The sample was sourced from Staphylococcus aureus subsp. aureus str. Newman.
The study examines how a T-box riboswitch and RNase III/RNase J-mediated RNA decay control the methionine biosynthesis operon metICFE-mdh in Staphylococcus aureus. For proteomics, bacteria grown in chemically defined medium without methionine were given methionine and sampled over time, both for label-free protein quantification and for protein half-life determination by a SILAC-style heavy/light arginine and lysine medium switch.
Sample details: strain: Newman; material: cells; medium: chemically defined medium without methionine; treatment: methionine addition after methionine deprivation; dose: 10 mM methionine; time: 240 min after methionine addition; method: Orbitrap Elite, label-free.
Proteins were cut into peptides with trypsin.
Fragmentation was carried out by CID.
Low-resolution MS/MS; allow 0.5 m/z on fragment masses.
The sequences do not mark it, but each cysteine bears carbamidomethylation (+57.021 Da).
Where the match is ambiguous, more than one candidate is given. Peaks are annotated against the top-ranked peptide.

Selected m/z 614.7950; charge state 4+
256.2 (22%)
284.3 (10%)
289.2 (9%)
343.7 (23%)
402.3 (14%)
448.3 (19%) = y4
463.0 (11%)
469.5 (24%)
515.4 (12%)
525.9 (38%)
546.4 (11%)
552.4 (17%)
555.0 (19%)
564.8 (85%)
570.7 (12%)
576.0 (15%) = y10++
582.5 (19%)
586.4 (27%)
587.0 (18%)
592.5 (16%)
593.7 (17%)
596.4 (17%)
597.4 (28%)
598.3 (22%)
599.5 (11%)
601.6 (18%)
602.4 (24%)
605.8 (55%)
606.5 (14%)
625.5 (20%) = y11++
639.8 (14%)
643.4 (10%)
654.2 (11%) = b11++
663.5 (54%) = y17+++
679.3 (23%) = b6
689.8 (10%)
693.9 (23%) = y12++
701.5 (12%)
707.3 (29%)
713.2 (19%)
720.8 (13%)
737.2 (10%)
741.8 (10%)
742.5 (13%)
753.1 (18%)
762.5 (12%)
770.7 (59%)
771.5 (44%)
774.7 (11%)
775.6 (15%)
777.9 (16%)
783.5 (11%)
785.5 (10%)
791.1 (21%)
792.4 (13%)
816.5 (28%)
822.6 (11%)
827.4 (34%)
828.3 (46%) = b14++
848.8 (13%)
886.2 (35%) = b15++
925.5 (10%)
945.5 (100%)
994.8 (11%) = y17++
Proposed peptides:
1. ISHMPIDYIHVSMMDTHATTR | secure
Mods: none
Theoretical neutral mass: 2455.1447 Da
Error: +2.5 ppm
Share of listed intensity explained: 18%
Cleavages seen: 8 of 20
Protein: NADH-dependent flavin oxidoreductase (NWMN_0826, A0A0H3KBS1)
Position in protein: 250-270
Taxon: Staphylococcus aureus
Measured neutral mass: 2455.151 Da
Residues whose order the peaks leave open: I1-M4, P5-I6, D7-I9, S12-M14, T16-H17, A18-R21